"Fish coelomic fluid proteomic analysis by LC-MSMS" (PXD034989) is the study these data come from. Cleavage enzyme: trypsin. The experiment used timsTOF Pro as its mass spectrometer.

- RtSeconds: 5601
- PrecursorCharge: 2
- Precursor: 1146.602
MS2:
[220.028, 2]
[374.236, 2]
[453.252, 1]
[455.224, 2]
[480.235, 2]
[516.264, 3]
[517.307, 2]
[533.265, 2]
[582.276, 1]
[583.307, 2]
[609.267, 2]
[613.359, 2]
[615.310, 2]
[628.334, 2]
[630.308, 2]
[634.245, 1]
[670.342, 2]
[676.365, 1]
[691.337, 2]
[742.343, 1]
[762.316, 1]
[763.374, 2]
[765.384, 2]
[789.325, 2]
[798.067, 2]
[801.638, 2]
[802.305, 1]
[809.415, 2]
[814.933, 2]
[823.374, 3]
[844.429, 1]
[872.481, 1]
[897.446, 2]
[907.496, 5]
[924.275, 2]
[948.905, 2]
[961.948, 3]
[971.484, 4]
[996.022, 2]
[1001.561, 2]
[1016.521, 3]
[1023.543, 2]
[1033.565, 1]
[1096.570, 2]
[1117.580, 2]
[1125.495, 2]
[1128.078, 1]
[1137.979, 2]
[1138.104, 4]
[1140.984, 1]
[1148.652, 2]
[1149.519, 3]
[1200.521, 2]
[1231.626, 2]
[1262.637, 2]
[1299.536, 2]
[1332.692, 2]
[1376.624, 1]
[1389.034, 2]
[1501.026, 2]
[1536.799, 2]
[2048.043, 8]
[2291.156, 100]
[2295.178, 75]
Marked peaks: y19-NH3++ = 971.484 | precursor-NH3++ = 1138.104 | y20++ = 1023.543 | y13 = 1332.692 | b12 = 1262.637 | y11 = 1117.580 | y12 = 1231.626 | y6 = 676.365
First choice: VFSFPSPVVTNSGPSLVGEIMK
Probability: 0.90
Modified residues: none | Molecular formula: C105H166N24O31S | Calculated monoisotopic mass: 2291.1872 Da | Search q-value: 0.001 | Observed mass: 2291.189 Da